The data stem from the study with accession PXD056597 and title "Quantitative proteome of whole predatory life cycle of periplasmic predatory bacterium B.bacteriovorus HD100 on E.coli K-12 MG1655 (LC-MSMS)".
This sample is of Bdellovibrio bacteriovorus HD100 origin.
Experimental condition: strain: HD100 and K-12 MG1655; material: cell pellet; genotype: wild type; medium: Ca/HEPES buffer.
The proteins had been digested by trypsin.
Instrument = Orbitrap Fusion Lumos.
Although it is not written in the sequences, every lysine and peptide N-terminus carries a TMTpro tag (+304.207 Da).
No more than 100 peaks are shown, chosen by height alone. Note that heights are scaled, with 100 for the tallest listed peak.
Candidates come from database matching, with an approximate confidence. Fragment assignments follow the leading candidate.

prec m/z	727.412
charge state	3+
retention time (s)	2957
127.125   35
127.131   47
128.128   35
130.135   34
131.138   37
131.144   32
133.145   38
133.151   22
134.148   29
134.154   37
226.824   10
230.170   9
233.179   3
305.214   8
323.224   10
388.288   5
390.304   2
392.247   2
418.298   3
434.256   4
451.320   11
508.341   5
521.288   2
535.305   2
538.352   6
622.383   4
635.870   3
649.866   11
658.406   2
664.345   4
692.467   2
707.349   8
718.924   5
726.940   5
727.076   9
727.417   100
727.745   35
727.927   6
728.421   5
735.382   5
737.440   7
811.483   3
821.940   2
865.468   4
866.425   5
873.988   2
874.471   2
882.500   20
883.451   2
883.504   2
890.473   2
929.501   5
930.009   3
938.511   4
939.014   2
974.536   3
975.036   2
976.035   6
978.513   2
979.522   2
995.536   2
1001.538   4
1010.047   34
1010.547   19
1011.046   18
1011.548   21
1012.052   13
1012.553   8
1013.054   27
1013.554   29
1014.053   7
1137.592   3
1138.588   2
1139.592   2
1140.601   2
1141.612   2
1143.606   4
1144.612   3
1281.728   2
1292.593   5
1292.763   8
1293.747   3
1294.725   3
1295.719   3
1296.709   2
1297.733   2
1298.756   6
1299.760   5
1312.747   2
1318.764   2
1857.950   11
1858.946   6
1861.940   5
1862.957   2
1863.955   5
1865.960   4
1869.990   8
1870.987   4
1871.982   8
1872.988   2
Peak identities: y1 = 451.320 | y2 = 508.341 | y3 = 622.383 | y5 = 882.500 | y10++ = 873.988 | b1 = 434.256 | b2 = 535.305 | b3 = 664.345 | b4 = 735.382 | b5 = 866.425 | b6++ = 649.866 | tag ion = 305.214 | reporter ion = 127.125 | reporter ion = 127.131 | reporter ion = 128.128 | reporter ion = 130.135 | reporter ion = 131.138 | reporter ion = 131.144 | reporter ion = 133.145 | reporter ion = 133.151 | reporter ion = 134.148 | reporter ion = 134.154 | y5 isotope = 883.504
Best candidate: ETEAMKPYNGK
Confidence in the match: near certain
Other candidates: n/a
Mods: only the fixed ones; Calculated monoisotopic mass: 2179.2129 Da; Share of listed intensity explained: 42%; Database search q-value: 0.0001; Protein: Uncharacterized protein (Bd0120, Q6MRG5); Stretches of unproven order: P7-Y8